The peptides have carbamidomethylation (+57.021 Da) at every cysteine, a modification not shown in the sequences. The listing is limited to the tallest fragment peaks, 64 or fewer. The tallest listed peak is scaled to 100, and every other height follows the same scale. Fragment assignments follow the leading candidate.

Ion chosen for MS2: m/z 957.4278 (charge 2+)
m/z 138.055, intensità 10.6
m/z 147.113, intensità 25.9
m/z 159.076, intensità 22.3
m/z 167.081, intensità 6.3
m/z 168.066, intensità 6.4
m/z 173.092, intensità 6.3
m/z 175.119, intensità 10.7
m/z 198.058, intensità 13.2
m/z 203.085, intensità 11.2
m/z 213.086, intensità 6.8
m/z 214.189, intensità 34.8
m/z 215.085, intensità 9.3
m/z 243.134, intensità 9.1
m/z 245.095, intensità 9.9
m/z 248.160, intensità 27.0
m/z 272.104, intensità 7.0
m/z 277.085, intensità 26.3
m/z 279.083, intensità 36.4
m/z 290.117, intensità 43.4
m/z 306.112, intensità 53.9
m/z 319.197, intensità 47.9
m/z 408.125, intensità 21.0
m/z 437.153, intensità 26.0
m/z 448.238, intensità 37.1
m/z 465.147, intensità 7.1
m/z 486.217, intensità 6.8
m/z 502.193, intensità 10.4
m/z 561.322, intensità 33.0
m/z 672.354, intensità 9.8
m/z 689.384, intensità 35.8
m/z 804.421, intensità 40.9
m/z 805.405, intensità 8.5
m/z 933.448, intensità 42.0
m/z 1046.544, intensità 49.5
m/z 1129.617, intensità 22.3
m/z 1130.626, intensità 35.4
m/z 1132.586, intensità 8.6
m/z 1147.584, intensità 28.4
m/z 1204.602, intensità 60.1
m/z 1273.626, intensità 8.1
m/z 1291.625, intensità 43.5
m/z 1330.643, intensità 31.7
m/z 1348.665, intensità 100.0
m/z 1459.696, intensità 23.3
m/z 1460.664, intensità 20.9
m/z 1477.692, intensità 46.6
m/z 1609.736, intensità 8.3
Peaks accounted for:
147.11 y1 +K
248.16 y2 +T
319.20 y3 +A
448.24 y4 +E
561.32 y5 +L
689.38 y6 +Q
804.42 y7 +D
933.45 y8 +E
1046.54 y9 +L
1147.58 y10 +T
1204.60 y11 +G
1291.63 y12 +S
1348.67 y13 +G
1477.69 y14 +E
159.08 b2 +SA
290.12 b3 +M
437.15 b4 +M[Oxidation]
672.35 y6-NH3
1273.63 y12-H2O
1330.64 y13-H2O
1459.70 y14-H2O
1460.66 y14-NH3
272.10 b3-H2O
502.19 b5-CH4SO
173.09 internal-AT
203.09 internal-AM
243.13 internal-LE
277.09 internal-M[Oxidation]E
279.08 internal-MM[Oxidation]
408.13 internal-MM[Oxidation]E
465.15 internal-MM[Oxidation]EG
486.22 internal-LEDQ
Candidate: SAMM[Oxidation]EGSGTLEDQLEATK
Probability correct: 75%
Could also be: SAM[Oxidation]MEGSGTLEDQLEATK (confidence 25%)
Positional isomers that this scan does not fully resolve.
Protein: SH3 domain-containing protein (DPMN_194384, A0A9D3XYY4) | Species: Dreissena polymorpha

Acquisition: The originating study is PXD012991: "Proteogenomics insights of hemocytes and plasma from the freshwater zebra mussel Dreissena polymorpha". Species: Dreissena polymorpha. enzyme=trypsin. The instrument used was Q Exactive.